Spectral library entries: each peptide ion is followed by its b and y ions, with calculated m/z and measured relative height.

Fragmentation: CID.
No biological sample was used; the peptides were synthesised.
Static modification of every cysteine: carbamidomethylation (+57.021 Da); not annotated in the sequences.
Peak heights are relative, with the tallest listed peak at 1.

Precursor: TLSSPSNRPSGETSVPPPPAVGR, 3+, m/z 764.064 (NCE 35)
> 790.4570,1.000 [y8]
> 750.8681,0.452 [b15(2+)]
> 395.7321,0.440 [y8(2+)]
> 1500.7289,0.193 [b15]
> 724.3806,0.147 [y15(2+)]
> 1038.5271,0.141 [y21(2+)]
> 693.4042,0.137 [y7]
> 596.3515,0.115 [y6]
> 951.4951,0.109 [y19(2+)]
> 701.3339,0.082 [b14(2+)]
> 657.8179,0.080 [b13(2+)]
> 499.2987,0.073 [y5]
> 799.3945,0.067 [b16(2+)]
> 687.3308,0.050 [b7]
> 902.9686,0.049 [y18(2+)]
> 298.6794,0.046 [y6(2+)]
> 889.5254,0.045 [y9]
> 976.5574,0.044 [y10]
> 470.7460,0.043 [b9(2+)]
> 607.2940,0.043 [b12(2+)]
> 843.4319,0.038 [b8]
> 573.2878,0.037 [b6]
> 1058.5371,0.037 [b22(2+)]
> 347.2057,0.035 [y7(2+)]
> 859.4526,0.034 [y17(2+)]
> 944.9736,0.033 [b19(2+)]
> 632.3383,0.032 [y13(2+)]
> 802.4312,0.032 [y16(2+)]
> 302.1711,0.028 [b3]
> 1084.5382,0.028 [b11]
> 402.2459,0.027 [y4]
> 514.2620,0.023 [b10(2+)]
> 486.2558,0.023 [b5]
> 847.9208,0.023 [b17(2+)]
> 539.3062,0.022 [y11(2+)]
> 445.2664,0.021 [y9(2+)]
> 1095.0691,0.020 [y22(2+)]
> 896.4472,0.016 [b18(2+)]
> 1213.5808,0.016 [b12]
> 980.4922,0.015 [b20(2+)]
> 331.2088,0.015 [y3]
> 1027.5167,0.015 [b10]
> 422.2196,0.013 [b8(2+)]
> 389.2031,0.013 [b4]
> 250.1530,0.011 [y5(2+)]
> 1077.6051,0.010 [y11]
> 1314.6284,0.006 [b13]
> 1206.6477,0.006 [y12]
> 232.1404,0.005 [y2]
> 1401.6605,0.004 [b14]
> 1263.6692,0.002 [y13]
> 1350.7012,0.002 [y14]
> 215.1390,0.002 [b2]

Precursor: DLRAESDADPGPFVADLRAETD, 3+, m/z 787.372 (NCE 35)
> 1063.5111,1.000 [b20(2+)]
> 694.3463,0.629 [y13(2+)]
> 973.4221,0.497 [b9]
> 735.8466,0.452 [b14(2+)]
> 890.4214,0.221 [y8]
> 771.3652,0.216 [b15(2+)]
> 963.4713,0.215 [b18(2+)]
> 885.4207,0.165 [b17(2+)]
> 998.9898,0.139 [b19(2+)]
> 819.3843,0.133 [y7]
> 686.3124,0.124 [b13(2+)]
> 617.3091,0.109 [y11(2+)]
> 591.2733,0.093 [y5]
> 1127.4963,0.085 [b11]
> 751.8597,0.082 [y14(2+)]
> 704.3574,0.065 [y6]
> 858.3952,0.062 [b8]
> 1114.0349,0.059 [b21(2+)]
> 989.4898,0.052 [y9]
> 672.3311,0.042 [b6]
> 564.2518,0.039 [b11(2+)]
> 235.0925,0.038 [y2]
> 828.8787,0.038 [b16(2+)]
> 487.2147,0.034 [b9(2+)]
> 585.2991,0.026 [b5]
> 1233.6110,0.024 [y11]
> 888.4078,0.021 [y17(2+)]
> 435.1722,0.021 [y4]
> 988.4476,0.020 [y19(2+)]
> 612.7782,0.019 [b12(2+)]
> 1387.6852,0.015 [y13]
> 1136.5582,0.015 [y10]
> 535.7411,0.014 [b10(2+)]
> 1070.4749,0.013 [b10]
> 364.1351,0.009 [y3]
> 1371.6176,0.009 [b13]
> 385.2194,0.008 [b3]
> 844.8917,0.008 [y16(2+)]
> 1290.6324,0.008 [y12]
> 495.2485,0.007 [y9(2+)]
> 1656.7500,0.006 [b16]
> 1066.4982,0.005 [y20(2+)]
> 456.2565,0.004 [b4]
> 410.1958,0.004 [y7(2+)]
> 296.1403,0.004 [y5(2+)]
> 1470.6859,0.003 [b14]
> 394.1827,0.003 [b7(2+)]
> 445.7143,0.002 [y8(2+)]
> 1502.7122,0.002 [y14]
> 1224.5491,0.002 [b12]
> 229.1183,0.001 [b2]
> 293.1532,0.001 [b5(2+)]

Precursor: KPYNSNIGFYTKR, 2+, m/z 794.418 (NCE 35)
> 730.3701,1.000 [y12(2+)]
> 771.4148,0.379 [y6]
> 1199.6167,0.329 [y10]
> 681.8437,0.190 [y11(2+)]
> 1362.6801,0.184 [y11]
> 1413.7162,0.183 [b12]
> 1085.5739,0.147 [y9]
> 884.4988,0.108 [y7]
> 1459.7328,0.096 [y12]
> 567.3250,0.092 [y4]
> 998.5418,0.090 [y8]
> 817.4203,0.074 [b7]
> 714.3933,0.061 [y5]
> 1184.5735,0.041 [b10]
> 1021.5101,0.038 [b9]
> 600.3120,0.035 [y10(2+)]
> 1285.6212,0.034 [b11]
> 404.2616,0.034 [y3]
> 704.3362,0.034 [b6]
> 389.2183,0.029 [b3]
> 590.2933,0.026 [b5]
> 303.2139,0.022 [y2]
> 707.3617,0.022 [b12(2+)]
> 543.2905,0.020 [y9(2+)]
> 874.4418,0.018 [b8]
> 643.3142,0.015 [b11(2+)]
> 499.7745,0.014 [y8(2+)]
> 386.2110,0.012 [y6(2+)]
> 503.2613,0.012 [b4]
> 226.1550,0.008 [b2]
> 442.7531,0.006 [y7(2+)]
> 511.2587,0.006 [b9(2+)]
> 409.2138,0.005 [b7(2+)]

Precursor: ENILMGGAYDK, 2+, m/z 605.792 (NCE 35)
> 741.3236,1.000 [y7]
> 854.4077,0.627 [y8]
> 425.2031,0.254 [y3]
> 357.1768,0.173 [b3]
> 553.2617,0.169 [y5]
> 470.2609,0.160 [b4]
> 262.1397,0.142 [y2]
> 967.4918,0.138 [y9]
> 244.0928,0.106 [b2]
> 496.2402,0.097 [y4]
> 610.2831,0.090 [y6]
> 949.4448,0.082 [b9]
> 484.2495,0.062 [y9(2+)]
> 1064.4717,0.056 [b10]
> 786.3815,0.048 [b8]
> 541.2710,0.042 [y10(2+)]
> 658.3229,0.036 [b6]
> 277.1345,0.025 [y5(2+)]
> 715.3444,0.022 [b7]
> 1081.5347,0.021 [y10]
> 371.1654,0.007 [y7(2+)]
> 601.3014,0.006 [b5]

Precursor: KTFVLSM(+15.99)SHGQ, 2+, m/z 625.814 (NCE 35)
> 552.7789,1.000 [b10(2+)]
> 662.2562,0.601 [y6]
> 589.3708,0.552 [b5]
> 561.7661,0.548 [y10(2+)]
> 775.3403,0.498 [y7]
> 1122.5248,0.495 [y10]
> 575.2242,0.480 [y5]
> 1021.4772,0.389 [y9]
> 1104.5507,0.374 [b10]
> 524.2682,0.300 [b9(2+)]
> 874.4088,0.271 [y8]
> 341.1568,0.196 [y3]
> 476.2867,0.160 [b4]
> 511.2422,0.155 [y9(2+)]
> 1047.5292,0.144 [b9]
> 428.1888,0.139 [y4]
> 676.4028,0.118 [b6]
> 910.4703,0.112 [b8]
> 823.4382,0.078 [b7]
> 412.2227,0.061 [b7(2+)]
> 377.2183,0.054 [b3]
> 230.1499,0.048 [b2]
> 295.1891,0.034 [b5(2+)]
> 388.1738,0.032 [y7(2+)]
> 204.0979,0.032 [y2]
> 288.1158,0.010 [y5(2+)]

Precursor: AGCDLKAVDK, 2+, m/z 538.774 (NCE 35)
> 474.7446,1.000 [y8(2+)]
> 503.2553,0.821 [y9(2+)]
> 930.4349,0.608 [b9]
> 815.4080,0.542 [b8]
> 788.4512,0.458 [y7]
> 432.2453,0.432 [y4]
> 673.4243,0.421 [y6]
> 262.1397,0.339 [y2]
> 560.3402,0.306 [y5]
> 517.2075,0.228 [b5]
> 716.3396,0.197 [b7]
> 404.1234,0.189 [b4]
> 948.4819,0.188 [y8]
> 361.2082,0.151 [y3]
> 289.0965,0.129 [b3]
> 645.3025,0.092 [b6]
> 394.7292,0.033 [y7(2+)]
> 408.2076,0.020 [b8(2+)]
> 1005.5034,0.019 [y9]
> 337.2158,0.017 [y6(2+)]
> 323.1549,0.005 [b6(2+)]

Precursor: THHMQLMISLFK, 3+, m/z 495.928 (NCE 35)
> 607.3813,1.000 [y5]
> 440.2018,0.676 [b7(2+)]
> 374.6816,0.676 [b6(2+)]
> 738.4219,0.490 [y6]
> 318.1396,0.476 [b5(2+)]
> 635.2719,0.300 [b5]
> 748.3559,0.286 [b6]
> 376.1728,0.284 [b3]
> 294.1812,0.270 [y2]
> 851.5059,0.254 [y7]
> 490.2859,0.182 [y8(2+)]
> 555.8062,0.174 [y9(2+)]
> 407.2653,0.172 [y3]
> 670.3361,0.154 [b11(2+)]
> 369.7146,0.151 [y6(2+)]
> 624.3356,0.126 [y10(2+)]
> 304.1943,0.111 [y5(2+)]
> 596.8019,0.109 [b10(2+)]
> 507.2133,0.087 [b4]
> 879.3964,0.074 [b7]
> 426.2566,0.073 [y7(2+)]
> 540.2599,0.071 [b9(2+)]
> 239.1139,0.058 [b2]
> 147.1128,0.053 [y1]
> 204.1363,0.024 [y3(2+)]
> 254.1103,0.009 [b4(2+)]
> 992.4805,0.009 [b8]
> 1192.5966,0.007 [b10]
> 979.5645,0.004 [y8]

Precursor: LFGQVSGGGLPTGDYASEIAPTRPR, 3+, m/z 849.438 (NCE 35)
> 1001.5031,1.000 [y20(2+)]
> 957.9871,0.534 [y19(2+)]
> 1051.0372,0.402 [y21(2+)]
> 815.9128,0.262 [y15(2+)]
> 1143.5773,0.181 [y23(2+)]
> 929.4763,0.119 [y18(2+)]
> 900.9656,0.103 [y17(2+)]
> 872.4548,0.043 [y16(2+)]
> 916.4887,0.042 [b10]
> 545.3082,0.040 [b5]
> 632.3402,0.030 [b6]
> 446.2398,0.027 [b4]
> 630.8384,0.025 [y11(2+)]
> 803.4046,0.025 [b9]
> 746.3832,0.019 [b8]
> 810.4944,0.019 [y7]
> 767.3864,0.017 [y14(2+)]
> 1114.5891,0.015 [b12]
> 261.1598,0.012 [b2]
> 939.5370,0.012 [y8]
> 716.8626,0.011 [y13(2+)]
> 689.3617,0.011 [b7]
> 1186.5977,0.010 [b24(2+)]
> 1286.6376,0.009 [b14]
> 697.4104,0.008 [y6]
> 1260.6696,0.008 [y11]
> 1097.6062,0.008 [y10]
> 688.3519,0.007 [y12(2+)]
> 626.3733,0.006 [y5]
> 1026.5691,0.006 [y9]
> 470.2722,0.006 [y8(2+)]
> 349.2088,0.006 [y6(2+)]
> 1013.5414,0.006 [b11]
> 529.3205,0.006 [y4]
> 1171.6106,0.005 [b13]
> 318.1812,0.005 [b3]
> 405.7509,0.004 [y7(2+)]
> 549.3067,0.003 [y10(2+)]
> 1533.7656,0.002 [y14]
> 272.1717,0.002 [y2]
> 1375.6964,0.002 [y12]
> 1449.7009,0.002 [b15]
> 1630.8184,0.001 [y15]
> 1849.8967,0.001 [b19]
> 265.1639,0.001 [y4(2+)]
> 1743.9025,0.001 [y16]

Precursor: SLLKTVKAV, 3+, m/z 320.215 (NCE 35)
> 379.7604,1.000 [y7(2+)]
> 314.2074,0.462 [b3]
> 201.1234,0.224 [b2]
> 436.3024,0.062 [y8(2+)]
> 259.1708,0.030 [y5(2+)]
> 517.3344,0.030 [y5]
> 421.2789,0.017 [b8(2+)]
> 416.2867,0.016 [y4]
> 118.0863,0.012 [y1]
> 543.3501,0.010 [b5]
> 272.1787,0.008 [b5(2+)]
> 221.6548,0.007 [b4(2+)]
> 442.3024,0.006 [b4]
> 189.1234,0.004 [y2]
> 208.6470,0.003 [y4(2+)]
> 159.1128,0.001 [y3(2+)]
> 321.7129,0.001 [b6(2+)]
> 645.4294,0.001 [y6]
> 642.4185,0.001 [b6]

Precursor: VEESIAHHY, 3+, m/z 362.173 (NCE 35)
> 493.2223,1.000 [y8(2+)]
> 428.7010,0.719 [y7(2+)]
> 229.1183,0.348 [b2]
> 527.2361,0.141 [y4]
> 182.0812,0.104 [y1]
> 456.1990,0.080 [y3]
> 452.2196,0.059 [b8(2+)]
> 264.1217,0.050 [y4(2+)]
> 445.1929,0.042 [b4]
> 319.1401,0.034 [y2]
> 727.3522,0.027 [y6]
> 558.2770,0.019 [b5]
> 320.6637,0.014 [y5(2+)]
> 640.3202,0.014 [y5]
> 383.6901,0.004 [b7(2+)]
> 766.3730,0.004 [b7]
> 629.3141,0.001 [b6]
> 160.0737,0.001 [y2(2+)]
> 364.1797,0.001 [y6(2+)]

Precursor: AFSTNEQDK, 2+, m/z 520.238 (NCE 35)
> 821.3635,1.000 [y7]
> 219.1128,0.208 [b2]
> 734.3315,0.135 [y6]
> 633.2839,0.109 [y5]
> 411.1854,0.096 [y7(2+)]
> 484.7196,0.080 [y8(2+)]
> 306.1448,0.058 [b3]
> 262.1397,0.039 [y2]
> 390.1983,0.037 [y3]
> 893.3635,0.036 [b8]
> 650.2780,0.020 [b6]
> 778.3366,0.019 [b7]
> 407.1925,0.010 [b4]
> 968.4319,0.003 [y8]
> 260.1241,0.001 [y4(2+)]
> 317.1456,0.001 [y5(2+)]
> 367.6694,0.001 [y6(2+)]
> 147.1128,0.001 [y1]

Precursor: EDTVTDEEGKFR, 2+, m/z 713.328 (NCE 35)
> 981.4636,1.000 [y8]
> 591.2935,0.925 [y10(2+)]
> 880.4159,0.403 [y7]
> 765.3890,0.373 [y6]
> 507.3038,0.224 [y4]
> 636.3464,0.194 [y5]
> 540.7697,0.154 [y9(2+)]
> 648.8069,0.153 [y11(2+)]
> 491.2354,0.134 [y8(2+)]
> 1080.5320,0.110 [y9]
> 322.1874,0.100 [y2]
> 346.1245,0.071 [b3]
> 661.2675,0.043 [b6]
> 1251.5376,0.034 [b11]
> 1181.5797,0.033 [y10]
> 450.2823,0.032 [y3]
> 440.7116,0.024 [y7(2+)]
> 626.2724,0.022 [b11(2+)]
> 445.1929,0.022 [b4]
> 919.3527,0.022 [b8]
> 546.2406,0.020 [b5]
> 245.0768,0.019 [b2]
> 790.3101,0.019 [b7]
> 1104.4691,0.016 [b10]
> 383.1981,0.014 [y6(2+)]
> 976.3742,0.007 [b9]
> 1296.6067,0.001 [y11]

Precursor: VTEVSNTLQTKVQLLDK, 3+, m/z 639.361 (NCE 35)
> 858.4805,1.000 [y15(2+)]
> 744.4250,0.383 [y13(2+)]
> 793.9592,0.305 [y14(2+)]
> 909.0044,0.184 [y16(2+)]
> 700.9090,0.067 [y12(2+)]
> 429.2344,0.030 [b4]
> 201.1234,0.026 [b2]
> 330.1660,0.026 [b3]
> 593.3637,0.019 [y10(2+)]
> 536.8217,0.019 [y9(2+)]
> 630.3093,0.017 [b6]
> 715.4349,0.014 [y6]
> 472.7924,0.011 [y8(2+)]
> 616.3665,0.011 [y5]
> 827.9724,0.009 [b15(2+)]
> 601.3248,0.008 [b11(2+)]
> 516.2664,0.007 [b5]
> 844.4411,0.006 [b8]
> 771.4303,0.004 [b14(2+)]
> 714.8883,0.004 [b13(2+)]
> 885.4858,0.004 [b16(2+)]
> 488.3079,0.004 [y4]
> 262.1397,0.004 [y2]
> 944.5775,0.003 [y8]
> 972.4996,0.003 [b9]
> 422.2686,0.003 [y7(2+)]
> 843.5298,0.003 [y7]
> 1073.5474,0.003 [b10]
> 1072.6361,0.002 [y9]
> 643.8876,0.002 [y11(2+)]
> 375.2238,0.002 [y3]
> 731.3570,0.002 [b7]
> 358.2211,0.001 [y6(2+)]
> 1300.7107,0.001 [b12]
> 1201.6423,0.001 [b11]